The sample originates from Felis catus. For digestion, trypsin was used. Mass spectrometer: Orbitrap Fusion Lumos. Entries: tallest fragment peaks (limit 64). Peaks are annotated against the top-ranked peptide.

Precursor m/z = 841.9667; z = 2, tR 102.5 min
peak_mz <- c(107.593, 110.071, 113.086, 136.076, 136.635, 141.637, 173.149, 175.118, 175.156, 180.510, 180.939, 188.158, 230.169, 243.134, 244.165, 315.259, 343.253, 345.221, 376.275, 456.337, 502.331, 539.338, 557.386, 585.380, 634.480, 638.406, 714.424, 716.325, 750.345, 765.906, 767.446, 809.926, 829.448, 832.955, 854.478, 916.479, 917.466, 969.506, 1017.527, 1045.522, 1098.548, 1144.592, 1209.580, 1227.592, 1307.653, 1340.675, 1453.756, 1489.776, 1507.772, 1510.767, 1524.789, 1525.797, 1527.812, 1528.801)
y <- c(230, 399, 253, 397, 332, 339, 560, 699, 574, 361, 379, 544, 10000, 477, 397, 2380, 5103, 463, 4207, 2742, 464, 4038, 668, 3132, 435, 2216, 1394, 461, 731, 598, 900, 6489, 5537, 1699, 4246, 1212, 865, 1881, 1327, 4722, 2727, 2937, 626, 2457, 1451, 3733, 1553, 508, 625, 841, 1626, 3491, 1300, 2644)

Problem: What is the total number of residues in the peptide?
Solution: Number of residues: 10.

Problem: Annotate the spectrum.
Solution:
y1: 376.275
y2: 539.338
y3: 638.406
y4: 767.446
y5: 854.478
y6: 969.506
y7: 1098.548
y8: 1227.592
y9: 1340.675
b1: 343.253
b2: 456.337
b3: 585.380
b4: 714.424
b5: 829.448
b6: 916.479
b7: 1045.522
b8: 1144.592
b9: 1307.653
y8-H2O: 1209.580
a1: 315.259
a3: 557.386
a7: 1017.527
precursor-H2O(2+): 832.955
LE internal: 243.134
imm Y: 136.076
whole tag: 230.169

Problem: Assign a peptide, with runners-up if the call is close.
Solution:
1. (tmt)-LLEEDSEVYK(tmt) (0.99)

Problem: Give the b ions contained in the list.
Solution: b1, b2, b3, b4, b5, b6, b7, b8 and b9.

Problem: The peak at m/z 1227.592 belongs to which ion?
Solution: m/z 1227.592 represents y8, namely the last 8 residues (EEDSEVYK), charge 1+.

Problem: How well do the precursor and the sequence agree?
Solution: Calculation gives m/z 841.9663, hence an error of +0.5 ppm.

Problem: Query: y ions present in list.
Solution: y1, y2, y3, y4, y5, y6, y7, y8 and y9.